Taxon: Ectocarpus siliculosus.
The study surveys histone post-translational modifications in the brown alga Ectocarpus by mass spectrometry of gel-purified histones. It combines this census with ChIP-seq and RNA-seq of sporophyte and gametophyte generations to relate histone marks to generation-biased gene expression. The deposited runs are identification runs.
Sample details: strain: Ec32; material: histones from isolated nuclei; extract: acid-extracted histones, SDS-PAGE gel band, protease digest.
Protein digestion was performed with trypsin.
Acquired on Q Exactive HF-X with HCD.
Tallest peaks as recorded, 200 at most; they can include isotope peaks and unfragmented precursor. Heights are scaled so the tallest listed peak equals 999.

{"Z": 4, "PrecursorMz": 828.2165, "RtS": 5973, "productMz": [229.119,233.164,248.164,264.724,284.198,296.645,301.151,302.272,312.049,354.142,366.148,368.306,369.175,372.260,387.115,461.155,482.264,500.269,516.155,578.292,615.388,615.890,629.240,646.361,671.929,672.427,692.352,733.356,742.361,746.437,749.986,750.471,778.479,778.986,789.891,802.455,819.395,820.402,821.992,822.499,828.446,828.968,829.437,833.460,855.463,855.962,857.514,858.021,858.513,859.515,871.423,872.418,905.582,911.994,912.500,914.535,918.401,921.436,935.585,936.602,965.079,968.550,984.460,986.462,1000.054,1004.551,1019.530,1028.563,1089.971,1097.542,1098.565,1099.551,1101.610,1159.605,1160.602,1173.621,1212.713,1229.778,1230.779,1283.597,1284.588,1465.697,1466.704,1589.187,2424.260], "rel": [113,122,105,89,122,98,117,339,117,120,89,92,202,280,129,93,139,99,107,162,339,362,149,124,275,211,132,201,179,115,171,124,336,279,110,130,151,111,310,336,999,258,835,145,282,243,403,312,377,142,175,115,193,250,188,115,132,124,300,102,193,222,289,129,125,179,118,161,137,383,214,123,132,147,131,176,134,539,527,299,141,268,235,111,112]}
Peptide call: (+27.99)-NDEELNKLLGEVTIASGGVLPNIHAVLLPKK - tentative, 50%
Peak assignments: y11 (1229.778) | y11 isotope (1230.779) | y17 2+ (857.514) | b9 (1097.542) | y11 2+ isotope (615.890) | y11 2+ (615.388) | y15 2+ (778.479) | y16 2+ isotope (822.499) | y17 2+ isotope (858.021) | y16 2+ (821.992) | b11 (1283.597) | b8 (984.460) | y3 (372.260) | y15 2+ isotope (778.986) | y12 2+ (671.929) | b13-H2O (1465.697) | b13-H2O isotope (1466.704) | y12 2+ isotope (672.427) | b13-H2O 2+ (733.356) | y8 (905.582) | b13 2+ (742.361) | y14 2+ (749.986) | b5 (629.240) | b3 (387.115) | internal-LLG (284.198) | internal-SGGV (301.151) | internal-EV (229.119) | b14-H2O 2+ (789.891) | b4 (516.155)